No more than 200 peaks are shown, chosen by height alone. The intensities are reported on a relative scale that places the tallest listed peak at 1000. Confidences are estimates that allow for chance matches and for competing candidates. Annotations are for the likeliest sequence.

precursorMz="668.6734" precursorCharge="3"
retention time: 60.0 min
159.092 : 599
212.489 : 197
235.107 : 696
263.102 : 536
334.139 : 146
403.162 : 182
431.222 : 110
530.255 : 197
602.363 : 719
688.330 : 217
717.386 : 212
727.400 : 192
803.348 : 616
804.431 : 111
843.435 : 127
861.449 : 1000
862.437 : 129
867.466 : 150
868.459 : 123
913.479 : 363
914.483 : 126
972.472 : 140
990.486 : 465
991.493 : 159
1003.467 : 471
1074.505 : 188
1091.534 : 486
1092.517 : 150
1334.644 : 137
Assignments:
y5 602.363
y6 717.386
y7 804.431
y8 861.449
y8(2+) 431.222
y9 990.486
y10 1091.534
y12 1334.644
b7 727.400
b8 913.479
y8-H2O 843.435
y9-H2O 972.472
y10-NH3 1074.505
imm W 159.092
b8 M+1 914.483
y9 M+1 991.493
Interpretation: KLLDEAGWTEGSDGIREK, highly likely, 90%
Calculated monoisotopic mass: 2002.9960 Da | Bond coverage: 8 of 17 | Measured neutral mass: 2002.998 Da | Order taken from the database: K1-A6, G14-K18
Likely interfering peptide: DFASIDSAPEER (2+, m/z 668.80): b2 263.102, b3 334.139, y4 530.255, y6 688.330, y9 1003.467

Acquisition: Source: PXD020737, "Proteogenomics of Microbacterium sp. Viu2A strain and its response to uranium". The origin of the sample is Microbacterium sp. Conditions of this sample: strain: Viu2A. Enzyme used for proteolysis: trypsin. Which instrument? Q Exactive HF.